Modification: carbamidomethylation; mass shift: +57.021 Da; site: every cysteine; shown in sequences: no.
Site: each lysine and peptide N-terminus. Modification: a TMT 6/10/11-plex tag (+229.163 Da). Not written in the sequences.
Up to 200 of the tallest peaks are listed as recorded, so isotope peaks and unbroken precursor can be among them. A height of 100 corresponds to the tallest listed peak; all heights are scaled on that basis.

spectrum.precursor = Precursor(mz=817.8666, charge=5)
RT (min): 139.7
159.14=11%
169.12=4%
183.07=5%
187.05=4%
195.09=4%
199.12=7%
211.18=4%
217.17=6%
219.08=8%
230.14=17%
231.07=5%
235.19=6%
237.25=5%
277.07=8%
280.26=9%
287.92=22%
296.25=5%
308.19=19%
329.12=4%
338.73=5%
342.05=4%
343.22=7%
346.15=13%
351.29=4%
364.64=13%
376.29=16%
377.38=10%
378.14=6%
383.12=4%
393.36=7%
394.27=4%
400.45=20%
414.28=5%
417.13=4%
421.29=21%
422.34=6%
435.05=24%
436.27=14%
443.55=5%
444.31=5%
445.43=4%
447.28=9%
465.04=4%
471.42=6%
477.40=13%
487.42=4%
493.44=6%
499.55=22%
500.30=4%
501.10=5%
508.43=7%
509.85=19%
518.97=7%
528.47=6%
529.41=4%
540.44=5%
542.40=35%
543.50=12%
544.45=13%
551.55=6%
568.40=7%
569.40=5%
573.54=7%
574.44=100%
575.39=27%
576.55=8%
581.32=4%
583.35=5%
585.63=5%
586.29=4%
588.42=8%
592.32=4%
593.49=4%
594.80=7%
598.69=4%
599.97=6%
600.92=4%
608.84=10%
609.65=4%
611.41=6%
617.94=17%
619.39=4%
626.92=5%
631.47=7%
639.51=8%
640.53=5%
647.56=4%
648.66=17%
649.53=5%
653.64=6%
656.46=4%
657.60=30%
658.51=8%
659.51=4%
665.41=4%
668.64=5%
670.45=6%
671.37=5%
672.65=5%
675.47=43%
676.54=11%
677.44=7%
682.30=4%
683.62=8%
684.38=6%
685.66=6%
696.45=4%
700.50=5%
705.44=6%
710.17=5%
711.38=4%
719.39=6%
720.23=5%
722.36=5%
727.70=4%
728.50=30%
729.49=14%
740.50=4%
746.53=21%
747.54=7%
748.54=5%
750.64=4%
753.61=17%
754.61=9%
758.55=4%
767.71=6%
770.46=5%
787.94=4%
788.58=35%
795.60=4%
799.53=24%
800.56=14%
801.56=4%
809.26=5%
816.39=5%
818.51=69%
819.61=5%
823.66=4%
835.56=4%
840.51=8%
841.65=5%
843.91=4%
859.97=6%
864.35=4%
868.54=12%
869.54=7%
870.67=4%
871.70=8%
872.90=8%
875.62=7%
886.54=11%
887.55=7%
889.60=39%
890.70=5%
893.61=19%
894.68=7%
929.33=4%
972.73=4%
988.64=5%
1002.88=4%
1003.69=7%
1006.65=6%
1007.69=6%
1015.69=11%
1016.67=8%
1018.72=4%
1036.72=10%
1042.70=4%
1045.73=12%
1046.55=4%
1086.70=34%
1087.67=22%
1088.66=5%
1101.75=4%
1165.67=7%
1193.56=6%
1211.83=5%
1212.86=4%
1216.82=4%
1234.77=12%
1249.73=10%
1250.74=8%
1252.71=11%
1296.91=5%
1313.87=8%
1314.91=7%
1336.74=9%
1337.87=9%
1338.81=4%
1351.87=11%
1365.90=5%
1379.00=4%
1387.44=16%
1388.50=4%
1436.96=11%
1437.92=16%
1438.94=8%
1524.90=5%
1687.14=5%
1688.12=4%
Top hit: LAGAWASEAYSPQGLKPVVSTEAPPIIFATPTK
Probability: 99%
Chemical formula: C182[13C]12H305N40[15N]3O52
Calculated monoisotopic mass: 4084.2857 Da
Mass error: +2.7 ppm
Intensity explained: 35%
Bonds covered: 20 of 32
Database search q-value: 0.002
Protein: Cytochrome c oxidase subunit 7A2-like, mitochondrial (COX7A2L, O14548)
Ions assigned: imm. W at 159.14, y3^2 at 287.92, b1 at 343.22, y1 at 376.29, b6^2 at 400.45, b2 at 414.28, y6^2 at 447.28, b3 at 471.42, y2 at 477.40, b4 at 542.40, b4 13C at 543.50, y3 at 574.44, y3 13C at 575.39, y4 at 675.47, y4 13C at 676.54, b5 at 728.50, y5 at 746.53, y5 13C at 747.54, b6 at 799.53, b6 13C at 800.56, b7-H2O at 868.54, b7-H2O 13C at 869.54, y6-H2O at 875.62, b7 at 886.54, b7 13C at 887.55, y6 at 893.61, y6 13C at 894.68, y7-H2O at 988.64, y7 at 1006.65, b8 at 1015.69, b8 13C at 1016.67, b9 at 1086.70, b9 13C at 1087.67, y8-H2O at 1101.75, y9 at 1216.82, b10 at 1249.73, b10 13C at 1250.74, y10 at 1313.87, y10 13C at 1314.91, b11 at 1336.74, b11 13C at 1337.87

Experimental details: This sample is of Homo sapiens origin. The digest was prepared with trypsin. Acquired on Orbitrap Fusion with HCD. Expect fragment mass errors of up to 0.5 m/z.